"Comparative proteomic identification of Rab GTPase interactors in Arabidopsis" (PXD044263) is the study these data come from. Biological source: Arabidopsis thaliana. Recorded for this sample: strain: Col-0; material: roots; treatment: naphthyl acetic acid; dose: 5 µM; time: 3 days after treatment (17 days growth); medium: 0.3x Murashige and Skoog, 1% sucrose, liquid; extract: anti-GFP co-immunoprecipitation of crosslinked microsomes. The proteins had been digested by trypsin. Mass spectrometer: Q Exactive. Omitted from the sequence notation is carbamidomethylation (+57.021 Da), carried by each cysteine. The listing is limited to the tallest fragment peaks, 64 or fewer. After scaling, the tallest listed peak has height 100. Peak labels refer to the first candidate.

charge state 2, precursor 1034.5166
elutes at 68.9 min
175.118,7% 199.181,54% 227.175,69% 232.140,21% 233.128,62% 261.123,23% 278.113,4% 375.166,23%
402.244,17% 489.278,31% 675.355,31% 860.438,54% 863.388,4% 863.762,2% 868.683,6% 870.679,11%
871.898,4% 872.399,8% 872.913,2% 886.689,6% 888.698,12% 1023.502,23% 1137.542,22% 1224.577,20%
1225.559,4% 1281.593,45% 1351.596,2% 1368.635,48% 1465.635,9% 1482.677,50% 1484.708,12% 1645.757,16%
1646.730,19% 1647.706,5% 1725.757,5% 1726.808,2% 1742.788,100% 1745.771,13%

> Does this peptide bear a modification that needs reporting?
None.

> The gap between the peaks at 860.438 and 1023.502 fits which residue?
The separation is 163.064, consistent with tyrosine (Y) at residue mass 163.063.

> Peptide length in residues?
19 residues long.

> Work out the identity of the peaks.
y16 = 1742.788 | b2 = 227.175 | internal PY-CO = 233.128 | a2 = 199.181 | y8 = 860.438 | y14 = 1482.677 | y13 = 1368.635 | y12 = 1281.593 | y5 = 489.278 | y6 = 675.355 | internal PYN = 375.166 | internal PY = 261.123 | y9 = 1023.502 | y10 = 1137.542 | y2 = 232.140 | y11 = 1224.577 | y4 = 402.244 | y14-NH3 = 1465.635 | y16++ isotope = 872.399 | y1 = 175.118 | y16-NH3 = 1725.757 | y16-NH3++ = 863.388 | y16++ = 871.898 | internal YN = 278.113 | y13-NH3 = 1351.596

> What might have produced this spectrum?
ILVPYNSGSNYGQWSGIGR, probability 0.99

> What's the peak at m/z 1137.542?
m/z 1137.542 represents y10, namely the last 10 residues (NYGQWSGIGR), charge 1+.

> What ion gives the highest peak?
m/z 1742.788 is assigned as y16, that is, the last 16 residues (PYNSGSNYGQWSGIGR), charge 1+.

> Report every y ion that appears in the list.
y1, y2, y4, y5, y6, y8, y9, y10, y11, y12, y13, y14 and y16.